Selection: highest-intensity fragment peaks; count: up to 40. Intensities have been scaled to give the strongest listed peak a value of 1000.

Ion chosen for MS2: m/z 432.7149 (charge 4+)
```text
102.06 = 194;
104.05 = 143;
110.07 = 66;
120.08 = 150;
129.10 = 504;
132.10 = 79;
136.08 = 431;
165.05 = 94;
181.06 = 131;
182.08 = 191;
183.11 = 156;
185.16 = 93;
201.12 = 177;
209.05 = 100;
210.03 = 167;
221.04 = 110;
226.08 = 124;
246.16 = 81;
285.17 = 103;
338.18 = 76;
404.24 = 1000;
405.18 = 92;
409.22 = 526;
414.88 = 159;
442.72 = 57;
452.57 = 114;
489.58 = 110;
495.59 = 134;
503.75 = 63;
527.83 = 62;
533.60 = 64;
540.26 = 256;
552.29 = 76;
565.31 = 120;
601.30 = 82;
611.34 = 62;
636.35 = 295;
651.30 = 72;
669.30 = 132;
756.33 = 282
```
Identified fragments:
ion	m/z
y1	182.08
y2	338.18
y3	409.22
y4	540.26
y5	669.30
y6	756.33
y7 2+	442.72
y10 3+	414.88
y11 3+	452.57
y12 3+	495.59
y13 3+	533.60
b2-H2O	226.08
a1	102.06
immonium M	104.05
immonium Y	136.08
Assignment: ENELRTTKSEMARY
Confidence: firm
Next best: none in contention
Elemental formula: C71H118N22O26S
Monoisotopic mass: 1726.8308 Da
Precursor mass error: -0.2 ppm
Bond coverage: 11 of 13
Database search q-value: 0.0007
From protein: Neurofilament light polypeptide (NEFL, P07196)
Precursor neutral mass: 1726.830 Da
Residues the ladder does not order: R5-T7

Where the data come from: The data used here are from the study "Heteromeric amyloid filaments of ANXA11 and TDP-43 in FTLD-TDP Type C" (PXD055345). Species of origin: Homo sapiens. Conditions of this sample: material: prefrontal cortex, sarkosyl-insoluble filament extract; clinical group: FTLD-TDP type C; extract: sarkosyl-insoluble, chymotrypsin digest; fraction: 1. Proteins were digested with chymotrypsin. Note that the data were acquired on Q Exactive Plus with HCD fragmentation.